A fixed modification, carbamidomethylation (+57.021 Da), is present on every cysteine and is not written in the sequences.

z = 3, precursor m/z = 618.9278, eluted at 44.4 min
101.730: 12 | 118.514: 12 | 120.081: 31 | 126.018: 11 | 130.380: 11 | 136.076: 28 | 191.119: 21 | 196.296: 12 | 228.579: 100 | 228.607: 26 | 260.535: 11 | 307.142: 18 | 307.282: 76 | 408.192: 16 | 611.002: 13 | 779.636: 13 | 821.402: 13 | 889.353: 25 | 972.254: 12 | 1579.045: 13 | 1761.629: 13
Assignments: y2 (307.142) | y3 (408.192) | y7 (889.353) | a2 (191.119) | Imm-F (120.081) | Imm-Y (136.076)
Best match: AFDDPGYSLGCTYTCK
ID confidence: 0.60
Other candidates: anything else, 0.40

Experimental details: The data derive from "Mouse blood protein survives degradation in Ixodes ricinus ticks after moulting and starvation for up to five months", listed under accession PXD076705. The analysed material came from Ixodes ricinus. Conditions of this sample: material: whole tick protein extract (pooled ticks). Proteolysis was carried out with trypsin. Fragmentation by HCD; spectra measured on Q Exactive HF.